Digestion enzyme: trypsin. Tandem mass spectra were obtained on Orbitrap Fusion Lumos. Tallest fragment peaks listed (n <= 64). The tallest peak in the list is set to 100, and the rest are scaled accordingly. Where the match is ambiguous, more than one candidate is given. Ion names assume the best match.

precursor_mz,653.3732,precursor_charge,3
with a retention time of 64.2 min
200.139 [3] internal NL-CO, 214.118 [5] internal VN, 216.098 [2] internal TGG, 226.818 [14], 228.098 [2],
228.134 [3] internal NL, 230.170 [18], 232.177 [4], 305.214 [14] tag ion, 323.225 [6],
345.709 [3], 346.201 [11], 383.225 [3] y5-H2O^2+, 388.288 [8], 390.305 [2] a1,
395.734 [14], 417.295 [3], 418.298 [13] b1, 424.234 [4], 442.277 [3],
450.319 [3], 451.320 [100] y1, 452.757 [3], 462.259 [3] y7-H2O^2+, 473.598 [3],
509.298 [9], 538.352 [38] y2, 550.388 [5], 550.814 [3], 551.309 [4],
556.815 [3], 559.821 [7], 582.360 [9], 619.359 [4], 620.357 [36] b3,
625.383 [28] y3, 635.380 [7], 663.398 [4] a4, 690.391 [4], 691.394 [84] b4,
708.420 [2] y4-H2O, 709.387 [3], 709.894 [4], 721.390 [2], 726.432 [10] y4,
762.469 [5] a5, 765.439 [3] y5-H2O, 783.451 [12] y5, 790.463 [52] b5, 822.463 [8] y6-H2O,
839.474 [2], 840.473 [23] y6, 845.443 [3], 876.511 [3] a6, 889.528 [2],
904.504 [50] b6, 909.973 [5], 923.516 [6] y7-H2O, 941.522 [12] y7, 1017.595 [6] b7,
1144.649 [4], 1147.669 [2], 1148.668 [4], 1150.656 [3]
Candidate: [+304.2071]-LSDAVNLTGGTSSK[+304.2071]
Reliability: 99%
PTMs: a TMTpro tag on the N-terminus and a TMTpro tag on K14; Elemental formula: C71[13C]14H146N18[15N]4O29; Error: +0.0 ppm; Intensity explained: 74%; Observed mass: 1957.098 Da; Residues the ladder does not order: S2-D3